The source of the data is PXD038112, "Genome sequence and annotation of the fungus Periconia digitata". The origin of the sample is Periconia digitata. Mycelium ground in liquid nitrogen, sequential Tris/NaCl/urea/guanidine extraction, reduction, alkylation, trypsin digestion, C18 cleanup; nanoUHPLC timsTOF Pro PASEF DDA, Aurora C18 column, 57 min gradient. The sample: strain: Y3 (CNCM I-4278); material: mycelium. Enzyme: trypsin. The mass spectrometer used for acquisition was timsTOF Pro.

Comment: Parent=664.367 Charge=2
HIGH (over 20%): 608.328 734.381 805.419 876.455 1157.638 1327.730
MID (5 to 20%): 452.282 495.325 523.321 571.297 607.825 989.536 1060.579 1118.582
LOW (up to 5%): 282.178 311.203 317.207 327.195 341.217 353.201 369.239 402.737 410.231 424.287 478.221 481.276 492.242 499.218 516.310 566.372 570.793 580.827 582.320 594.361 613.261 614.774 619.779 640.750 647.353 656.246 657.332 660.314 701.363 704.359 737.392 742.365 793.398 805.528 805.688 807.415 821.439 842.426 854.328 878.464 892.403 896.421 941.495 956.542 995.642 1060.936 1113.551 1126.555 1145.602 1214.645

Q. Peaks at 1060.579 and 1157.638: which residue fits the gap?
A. The peaks are 97.059 apart, matching proline (P) with residue mass 97.053.

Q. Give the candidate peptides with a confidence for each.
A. IGPALAAGC(cam)TVVAK
Confidence: confident

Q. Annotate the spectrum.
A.
mz,ion
734.38,y(7)
805.42,y(8)
876.46,y(9)
989.54,y(10)
1060.58,y(11)
1157.64,y(12)
1214.65,y(13)
607.83,y(13)²⁺
452.28,b(5)
523.32,b(6)
594.36,b(7)
793.40,b(9)-H2O
424.29,a(5)
495.33,a(6)
1327.73,prec
282.18,internal PAL
481.28,internal PALAAG